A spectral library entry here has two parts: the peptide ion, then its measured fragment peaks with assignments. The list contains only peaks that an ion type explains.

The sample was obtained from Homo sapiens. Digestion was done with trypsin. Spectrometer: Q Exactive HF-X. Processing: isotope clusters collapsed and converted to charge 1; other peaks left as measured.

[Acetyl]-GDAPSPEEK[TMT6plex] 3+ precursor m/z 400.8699
100.039 | 218 <b1>
102.055 | 135 <imm. E>
157.098 | 246 <int. PS-CO>
167.082 | 99 <int. PS-H2O>
185.092 | 222 <int. PS>
199.108 | 130 <int. PE-CO>
215.067 | 236 <b2>
227.103 | 171 <int. PE>
230.171 | 999 <intact tag>
258.109 | 67 <a3>
286.104 | 142 <b3>
376.276 | 633 <y1>
487.309 | 112 <y2-H2O>
505.319 | 526 <y2>
616.352 | 184 <y3-H2O>
634.362 | 339 <y3>
713.405 | 95 <y4-H2O>
731.415 | 430 <y4>
818.447 | 59 <y5>
Match confidence: 99%

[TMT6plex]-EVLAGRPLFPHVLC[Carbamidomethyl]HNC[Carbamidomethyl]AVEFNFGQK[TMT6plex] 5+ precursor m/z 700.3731
110.071 | 162 <imm. H>
120.081 | 999 <imm. F>
230.171 | 227 <intact tag>
262.119 | 81 <int. FN>
376.276 | 570 <y1>
487.308 | 106 <y2-NH3>
504.335 | 279 <y2>
544.330 | 92 <y3-NH3>
561.357 | 646 <y3>
708.426 | 144 <y4>
855.527 | 138 <b6>
1065.664 | 81 <b8>
1184.738 | 90 <a9>
1212.734 | 417 <b9>
1309.786 | 65 <b10>
1446.845 | 537 <b11>
1517.919 | 68 <a12>
1545.914 | 318 <b12>
1658.998 | 290 <b13>
1791.035 | 99 <a14>
1819.029 | 145 <b14>
1928.093 | 243 <a15>
1956.088 | 187 <b15>
2042.137 | 127 <a16>
2070.131 | 690 <b16>
2202.167 | 630 <a17>
2230.161 | 682 <b17>
2273.204 | 113 <a18>
2301.199 | 493 <b18>
2372.274 | 141 <a19>
2400.267 | 179 <b19>
2529.311 | 198 <b20>
Match confidence: 99%

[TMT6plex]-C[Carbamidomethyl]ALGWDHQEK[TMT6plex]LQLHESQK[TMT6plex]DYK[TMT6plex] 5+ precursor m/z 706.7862
110.072 | 900 <imm. H>
159.092 | 233 <imm. W>
230.171 | 812 <intact tag>
376.277 | 192 <y1>
461.239 | 199 <b2>
574.324 | 216 <b3>
631.346 | 342 <b4>
703.387 | 180 <prec-NH3^5>
703.586 | 302 <prec-NH3^5 iso1>
932.452 | 832 <b6>
1069.512 | 274 <b7>
1197.571 | 203 <b8>
1226.719 | 768 <y6>
1348.734 | 175 <y16-NH3^2>
1355.762 | 870 <y7>
1492.822 | 999 <y8>
1605.906 | 302 <y9>
1683.872 | 435 <b10>
1733.971 | 142 <y10>
1768.962 | 141 <a11>
1796.958 | 416 <b11>
1897.023 | 238 <a12>
1925.016 | 803 <b12>
2038.104 | 290 <b13>
2204.307 | 201 <y12>
2333.352 | 458 <y13>
2443.380 | 415 <y14-H2O>
2461.412 | 570 <y14>
2598.468 | 547 <y15>
Match confidence: 99%

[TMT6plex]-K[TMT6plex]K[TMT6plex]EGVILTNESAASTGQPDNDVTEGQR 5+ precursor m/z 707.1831
101.071 | 71 <imm. Q>
159.077 | 106 <int. SA>
175.119 | 114 <y1>
213.088 | 83 <int. PD>
230.171 | 144 <intact tag>
360.200 | 160 <y3>
442.158 | 123 <int. PDND>
489.243 | 68 <y4>
590.291 | 241 <y5>
689.359 | 162 <y6>
918.430 | 153 <y8>
1033.458 | 99 <y9>
1130.511 | 555 <y10>
1201.829 | 72 <a5>
1229.823 | 164 <b5>
1314.913 | 65 <a6>
1342.906 | 399 <b6>
1455.991 | 498 <b7>
1539.028 | 168 <b8-H2O>
1557.039 | 370 <b8>
1653.071 | 133 <b9-H2O>
1671.082 | 498 <b9>
1772.130 | 155 <a10>
1800.126 | 823 <b10>
1869.146 | 999 <b11-H2O>
1887.158 | 612 <b11>
1940.183 | 369 <b12-H2O>
1958.196 | 239 <b12>
2029.233 | 115 <b13>
2098.254 | 83 <b14-H2O>
Match confidence: 99%

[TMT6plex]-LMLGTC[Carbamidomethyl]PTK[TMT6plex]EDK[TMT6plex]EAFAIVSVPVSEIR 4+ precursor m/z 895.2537
120.081 | 120 <imm. F>
169.134 | 125 <int. VP-CO>
175.119 | 393 <y1>
197.129 | 107 <int. VP>
230.171 | 838 <intact tag>
271.177 | 81 <y2-NH3>
288.204 | 561 <y2>
315.260 | 160 <a1>
343.255 | 338 <b1>
413.204 | 93 <int. PVSE>
474.296 | 243 <b2>
587.380 | 133 <b3>
700.401 | 694 <y6>
799.473 | 81 <y7>
886.503 | 361 <y8>
985.571 | 290 <y9>
1098.657 | 130 <y10>
1169.693 | 129 <y11>
1316.761 | 85 <y12>
1704.912 | 254 <b11>
1874.102 | 191 <y15>
2191.216 | 251 <b13>
2262.251 | 268 <b14>
2409.321 | 596 <b15>
2452.361 | 137 <a16>
2480.357 | 999 <b16>
2762.535 | 414 <b19-NH3>
2779.543 | 212 <b19>
2861.602 | 140 <b20-NH3>
Match confidence: 99%